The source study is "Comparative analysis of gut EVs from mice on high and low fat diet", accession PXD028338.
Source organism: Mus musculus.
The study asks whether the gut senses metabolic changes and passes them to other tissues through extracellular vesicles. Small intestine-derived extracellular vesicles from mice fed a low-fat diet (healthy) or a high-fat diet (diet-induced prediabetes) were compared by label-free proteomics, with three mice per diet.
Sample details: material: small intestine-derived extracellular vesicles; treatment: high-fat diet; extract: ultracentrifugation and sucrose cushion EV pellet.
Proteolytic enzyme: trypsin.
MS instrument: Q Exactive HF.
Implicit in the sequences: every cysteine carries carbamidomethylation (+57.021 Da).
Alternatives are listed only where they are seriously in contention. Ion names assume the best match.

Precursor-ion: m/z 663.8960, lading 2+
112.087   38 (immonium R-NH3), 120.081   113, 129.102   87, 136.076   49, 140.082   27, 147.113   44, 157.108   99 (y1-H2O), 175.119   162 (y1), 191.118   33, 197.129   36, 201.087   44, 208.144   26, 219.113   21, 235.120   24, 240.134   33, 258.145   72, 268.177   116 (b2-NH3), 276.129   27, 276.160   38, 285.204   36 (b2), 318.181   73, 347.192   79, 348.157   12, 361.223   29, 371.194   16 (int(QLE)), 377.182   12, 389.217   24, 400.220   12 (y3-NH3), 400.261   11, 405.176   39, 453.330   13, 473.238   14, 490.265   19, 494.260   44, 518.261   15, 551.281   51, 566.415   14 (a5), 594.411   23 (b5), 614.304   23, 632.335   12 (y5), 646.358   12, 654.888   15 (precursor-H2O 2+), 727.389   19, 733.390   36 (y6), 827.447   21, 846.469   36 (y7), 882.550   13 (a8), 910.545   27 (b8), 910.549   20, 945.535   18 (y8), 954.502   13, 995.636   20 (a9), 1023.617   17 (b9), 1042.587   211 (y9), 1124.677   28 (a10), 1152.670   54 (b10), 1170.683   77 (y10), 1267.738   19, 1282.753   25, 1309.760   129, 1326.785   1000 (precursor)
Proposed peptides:
1. RKPVLTSQLER, probability 99%
Formula: C57H103N19O17; Precursor error: -0.4 ppm; Intensity explained: 60%; Backbone bonds with an ion: 9 of 10; Protein: Aldehyde dehydrogenase family 16 member A1 (Aldh16a1, Q571I9); Measured neutral mass: 1325.777 Da; Order not fixed by the main ion series: S7-Q8